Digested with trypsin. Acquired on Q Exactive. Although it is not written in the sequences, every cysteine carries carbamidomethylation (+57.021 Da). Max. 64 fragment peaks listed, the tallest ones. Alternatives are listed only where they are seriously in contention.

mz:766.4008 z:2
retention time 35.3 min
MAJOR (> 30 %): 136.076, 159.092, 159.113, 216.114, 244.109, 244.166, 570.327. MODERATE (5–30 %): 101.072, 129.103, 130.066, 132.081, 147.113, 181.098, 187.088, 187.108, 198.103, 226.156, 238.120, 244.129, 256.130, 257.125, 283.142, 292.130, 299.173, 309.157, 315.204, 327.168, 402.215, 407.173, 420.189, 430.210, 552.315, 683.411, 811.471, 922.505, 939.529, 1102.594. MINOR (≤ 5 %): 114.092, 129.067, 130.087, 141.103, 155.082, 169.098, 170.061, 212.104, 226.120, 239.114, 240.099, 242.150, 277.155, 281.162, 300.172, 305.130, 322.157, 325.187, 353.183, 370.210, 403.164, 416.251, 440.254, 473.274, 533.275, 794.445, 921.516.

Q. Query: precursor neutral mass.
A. Mass (neutral) 1530.787 Da, computed as (m/z − 1.00728) × 2.

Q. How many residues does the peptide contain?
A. It has 14 residues.

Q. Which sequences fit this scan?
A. SVGWYQQIPGTAPK (99%)

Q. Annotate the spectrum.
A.
immonium Q 101.072
y1-H2O 129.103
y1-NH3 130.087
immonium Y 136.076
y1 147.113
PG internal 155.082
immonium W 159.092
a2 159.113
b2-H2O 169.098
b2 187.108
GW-CO internal 216.114
b3-H2O 226.120
y2-H2O 226.156
PGT-H2O internal 238.120
QI internal 242.150
GW internal 244.109
b3 244.129
y2 244.166
PGT internal 256.130
QQ internal 257.125
YQ internal 292.130
y3 315.204
PGTA internal 327.168
QQI internal 370.210
a4 402.215
GWY internal 407.173
y4 416.251
YQQ internal 420.189
b4 430.210
y5 473.274
YQQI internal 533.275
y6-H2O 552.315
y6 570.327
y7 683.411
y8-NH3 794.445
y8 811.471
y9-H2O 921.516
y9-NH3 922.505
y9 939.529
y10 1102.594

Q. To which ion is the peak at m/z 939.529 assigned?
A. What appears at m/z 939.529 is y9, namely the last 9 residues (QQIPGTAPK), charge 1+.

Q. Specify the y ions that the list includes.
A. y1, y2, y3, y4, y5, y6, y7, y8, y9 and y10.

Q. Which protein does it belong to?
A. Immmunoglobulin lambda light chain variable region (IGL, A0A0A1E966), residues 53 to 66.

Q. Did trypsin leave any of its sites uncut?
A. Missed sites: 0.